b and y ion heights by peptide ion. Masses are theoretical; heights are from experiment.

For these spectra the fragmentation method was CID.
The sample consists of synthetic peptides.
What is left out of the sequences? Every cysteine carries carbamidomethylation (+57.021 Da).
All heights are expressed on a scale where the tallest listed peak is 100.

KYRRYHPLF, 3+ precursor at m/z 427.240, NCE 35
166.086	11	y1+
257.145	1	y4++
279.170	1	y2+
292.166	1	b2+
338.676	1	y5++
376.223	11	y3+
384.219	1	b5++
448.267	1	b3+
452.749	57	b6++
494.777	1	y7++
501.275	6	b7++
513.282	1	y4+
557.817	100	b8++
576.309	2	y8++
604.368	1	b4+
676.345	1	y5+
767.431	1	b5+
832.446	1	y6+
904.490	1	b6+
988.548	1	y7+

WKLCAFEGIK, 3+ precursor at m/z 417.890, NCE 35
130.602	1	y2++
147.113	1	y1+
158.094	2	b2++
159.113	1	y3++
214.636	1	b3++
223.634	1	y4++
260.197	1	y2+
294.652	1	b4++
297.168	3	y5++
315.182	1	b2+
317.218	5	y3+
330.170	3	b5++
332.687	1	y6++
403.705	2	b6++
412.702	100	y7++
428.266	1	b3+
446.261	7	y4+
468.226	1	b7++
469.244	3	y8++
496.737	1	b8++
533.292	23	y9++
553.279	1	b9++
588.296	1	b4+
593.329	7	y5+
659.333	1	b5+
664.366	2	y6+
806.402	1	b6+
824.397	1	y7+
935.444	1	b7+
937.481	1	y8+
992.466	1	b8+

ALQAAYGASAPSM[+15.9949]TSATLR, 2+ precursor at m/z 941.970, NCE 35
288.203	1	y2+
313.187	1	b3+
384.224	1	b4+
389.251	2	y3+
455.261	2	b5+
460.288	2	y4+
490.247	2	y9++
547.320	3	y5+
569.282	1	y11++
618.325	9	b6+
633.311	1	y13++
648.367	5	y6+
675.346	2	b7+
746.383	17	b8+
750.362	1	y15++
785.880	1	y16++
795.403	2	y7+
833.415	15	b9+
849.909	4	y17++
882.435	1	y8+
904.452	17	b10+
906.451	1	y18++
979.488	100	y9+
1001.505	1	b11+
1050.525	27	y10+
1088.537	1	b12+
1137.557	22	y11+
1208.594	5	y12+
1235.573	2	b13+
1265.615	20	y13+
1336.620	2	b14+
1423.652	1	b15+
1428.679	8	y14+
1494.689	2	b16+
1499.716	2	y15+
1570.753	1	y16+
1595.737	1	b17+
1708.821	1	b18+

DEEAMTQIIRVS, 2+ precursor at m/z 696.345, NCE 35
205.118	1	y2+
245.077	2	b2+
358.227	1	y6++
361.219	17	y3+
374.119	2	b3+
445.157	3	b4+
474.271	7	y8++
474.303	7	y4+
574.311	4	y10++
576.197	6	b5+
587.388	13	y5+
594.290	100	b10++
638.832	14	y11++
643.824	58	b11++
677.245	44	b6+
715.446	3	y6+
805.303	5	b7+
816.494	6	y7+
918.387	9	b8+
947.534	4	y8+
1018.571	2	y9+
1031.471	18	b9+
1147.614	3	y10+
1187.573	13	b10+
1276.657	1	y11+
1286.641	1	b11+

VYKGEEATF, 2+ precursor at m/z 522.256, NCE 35
166.086	35	y1+
263.139	24	b2+
267.134	37	y2+
289.153	1	b5++
338.171	8	y3+
353.674	1	b6++
389.193	2	b7++
391.190	8	y7++
391.234	8	b3+
439.716	43	b8++
448.255	2	b4+
467.214	12	y4+
472.722	1	y8++
577.298	23	b5+
596.256	1	y5+
653.278	14	y6+
706.341	24	b6+
777.378	56	b7+
781.373	80	y7+
878.425	100	b8+
944.436	11	y8+

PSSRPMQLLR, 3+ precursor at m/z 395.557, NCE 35
175.119	1	y1+
185.092	2	b2+
201.147	1	y3++
214.616	1	b4++
263.143	1	b5++
265.176	1	y4++
272.124	1	b3+
288.203	1	y2+
328.663	1	b6++
330.697	1	y5++
379.223	2	y6++
401.287	2	y3+
428.225	1	b4+
449.234	1	b8++
457.274	1	y7++
500.790	35	y8++
505.776	1	b9++
525.278	1	b5+
529.346	2	y4+
544.306	100	y9++
656.318	1	b6+
660.386	1	y5+
757.439	1	y6+
784.377	1	b7+
897.461	1	b8+
913.540	1	y7+

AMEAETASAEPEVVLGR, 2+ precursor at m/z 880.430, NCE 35
332.127	4	b3+
345.224	7	y3+
403.165	1	b4+
444.293	12	y4+
485.272	2	y9++
528.788	10	y10++
532.207	32	b5+
543.361	8	y5+
564.306	3	y11++
633.255	8	b6+
672.404	5	y6+
679.352	19	y13++
704.292	23	b7+
769.457	85	y7+
791.324	28	b8+
862.361	100	b9+
898.499	71	y8+
969.536	34	y9+
991.404	34	b10+
1056.568	64	y10+
1088.456	3	b11+
1127.605	15	y11+
1217.499	4	b12+
1228.653	23	y12+
1316.568	7	b13+
1357.696	6	y13+
1415.636	6	b14+
1428.733	2	y14+
1528.720	4	b15+
1557.776	1	y15+
1585.741	2	b16+

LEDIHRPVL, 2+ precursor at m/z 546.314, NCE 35
231.170	1	y2+
243.134	14	b2+
311.195	11	y5++
328.223	15	y3+
358.161	42	b3+
367.737	15	y6++
382.706	1	b6++
425.251	56	y7++
431.233	5	b7++
471.245	12	b4+
480.767	100	b8++
484.324	53	y4+
489.772	59	y8++
608.304	22	b5+
621.383	70	y5+
734.467	17	y6+
764.405	38	b6+
849.494	31	y7+
861.458	1	b7+
960.526	2	b8+
978.537	1	y8+